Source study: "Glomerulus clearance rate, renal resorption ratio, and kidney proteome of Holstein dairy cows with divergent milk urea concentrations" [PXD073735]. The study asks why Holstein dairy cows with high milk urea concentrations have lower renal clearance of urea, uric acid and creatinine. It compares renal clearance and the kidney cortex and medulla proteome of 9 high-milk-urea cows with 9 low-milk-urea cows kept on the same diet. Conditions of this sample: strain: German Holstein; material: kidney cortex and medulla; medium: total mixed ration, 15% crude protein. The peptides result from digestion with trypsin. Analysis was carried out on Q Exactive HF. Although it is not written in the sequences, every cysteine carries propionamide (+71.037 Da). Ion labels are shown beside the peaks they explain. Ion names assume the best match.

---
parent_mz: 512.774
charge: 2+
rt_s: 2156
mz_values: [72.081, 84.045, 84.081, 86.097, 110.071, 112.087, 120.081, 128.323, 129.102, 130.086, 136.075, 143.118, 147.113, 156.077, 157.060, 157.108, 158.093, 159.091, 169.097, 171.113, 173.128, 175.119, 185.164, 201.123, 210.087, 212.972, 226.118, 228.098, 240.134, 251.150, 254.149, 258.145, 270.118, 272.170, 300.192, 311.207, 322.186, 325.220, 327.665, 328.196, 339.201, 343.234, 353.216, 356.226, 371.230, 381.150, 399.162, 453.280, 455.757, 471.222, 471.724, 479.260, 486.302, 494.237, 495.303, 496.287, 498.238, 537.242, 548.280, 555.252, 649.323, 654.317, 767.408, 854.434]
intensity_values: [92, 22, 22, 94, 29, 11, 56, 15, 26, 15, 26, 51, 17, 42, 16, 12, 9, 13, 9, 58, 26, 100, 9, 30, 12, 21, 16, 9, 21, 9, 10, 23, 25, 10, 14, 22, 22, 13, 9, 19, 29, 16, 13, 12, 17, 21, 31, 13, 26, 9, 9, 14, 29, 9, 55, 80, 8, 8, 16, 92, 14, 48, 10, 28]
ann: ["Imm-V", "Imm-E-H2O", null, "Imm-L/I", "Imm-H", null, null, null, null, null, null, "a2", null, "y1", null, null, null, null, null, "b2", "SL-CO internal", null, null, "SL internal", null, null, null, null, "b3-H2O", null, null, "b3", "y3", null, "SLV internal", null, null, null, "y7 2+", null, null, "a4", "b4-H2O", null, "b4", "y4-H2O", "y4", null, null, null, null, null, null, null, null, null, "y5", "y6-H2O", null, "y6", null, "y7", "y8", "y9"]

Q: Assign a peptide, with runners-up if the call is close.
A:
- VASLVGVEGGH	near certain

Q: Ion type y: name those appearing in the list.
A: y1, y3, y4, y5, y6, y7, y8 and y9.